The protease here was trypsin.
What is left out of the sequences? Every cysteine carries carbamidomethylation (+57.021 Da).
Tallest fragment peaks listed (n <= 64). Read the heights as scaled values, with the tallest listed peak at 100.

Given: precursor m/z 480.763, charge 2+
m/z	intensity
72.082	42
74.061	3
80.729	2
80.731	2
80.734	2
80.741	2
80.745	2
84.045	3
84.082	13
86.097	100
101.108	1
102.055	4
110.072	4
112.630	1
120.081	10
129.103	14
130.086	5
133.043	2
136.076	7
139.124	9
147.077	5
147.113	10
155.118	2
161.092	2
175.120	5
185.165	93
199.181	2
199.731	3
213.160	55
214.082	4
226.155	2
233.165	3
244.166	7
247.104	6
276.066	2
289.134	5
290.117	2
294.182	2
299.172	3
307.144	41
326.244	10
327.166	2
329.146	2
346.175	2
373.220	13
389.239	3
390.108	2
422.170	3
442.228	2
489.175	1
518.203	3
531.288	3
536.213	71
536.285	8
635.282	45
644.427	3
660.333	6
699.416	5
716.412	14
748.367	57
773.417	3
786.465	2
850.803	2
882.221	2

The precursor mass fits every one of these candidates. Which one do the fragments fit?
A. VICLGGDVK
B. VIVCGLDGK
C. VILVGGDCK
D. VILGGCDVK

C

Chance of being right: 0.99
Peak annotations: 72.082: imm V, 84.082: imm K-NH3, 86.097: imm L/I, 101.108: imm K, 129.103: y1-H2O, 130.086: y1-NH3, 133.043: imm C(cam), 147.113: y1, 185.165: a2, 213.160: b2, 276.066: internal DC, 289.134: y2-H2O, 290.117: y2-NH3, 307.144: y2, 326.244: b3, 329.146: internal VGGD, 390.108: internal GGDC, 422.170: y3, 518.203: y5-H2O, 536.213: y5, 635.282: y6, 748.367: y7